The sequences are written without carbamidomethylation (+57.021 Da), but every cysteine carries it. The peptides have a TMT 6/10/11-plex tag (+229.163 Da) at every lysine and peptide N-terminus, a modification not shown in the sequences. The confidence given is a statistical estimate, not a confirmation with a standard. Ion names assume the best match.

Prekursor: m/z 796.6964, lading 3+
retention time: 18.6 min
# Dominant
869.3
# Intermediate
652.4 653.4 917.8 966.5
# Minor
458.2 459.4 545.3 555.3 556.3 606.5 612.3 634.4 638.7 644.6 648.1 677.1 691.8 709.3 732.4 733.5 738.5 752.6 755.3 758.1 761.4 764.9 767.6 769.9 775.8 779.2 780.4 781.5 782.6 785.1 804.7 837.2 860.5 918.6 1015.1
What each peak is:
  458.2 y5
  555.3 y6
  652.4 y7
  781.5 y8
  869.3 b14++
  917.8 b15++
  634.4 y7-H2O
  612.3 b15+++ or b3-NH3
  459.4 y5 iso1
  556.3 y6 iso1
  653.4 y7 iso1
  782.6 y8 iso1
Sequence: DHM[Oxidation]NASAQGHSPEEPPPPSSA
Confidence: 90%
Modifications: oxidation on M3
Elemental formula: C96[13C]4H151N28[15N]O37S
Share of listed intensity explained: 65%
Protein: BLOC-1-related complex subunit 8 (BORCS8, Q96FH0)
Location: 99-119
Taxon: Homo sapiens
Order not shown by the fragments: D1-E13, P17-A21

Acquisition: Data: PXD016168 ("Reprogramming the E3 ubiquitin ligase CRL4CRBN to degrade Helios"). The sample was obtained from Homo sapiens. Sample conditions: run type: fraction series; strain: Jurkat; material: cells; health: T-cell acute lymphoblastic leukemia cell line; time: 4 hours; tmt channels: vehicle (DMSO) x3, ALV1 1 µM, ALV2 1 µM; fraction: 21. Protease for the digest: trypsin. Instrument: Orbitrap Fusion Lumos (fragmentation by CID). Expect fragment mass errors of up to 0.5 m/z.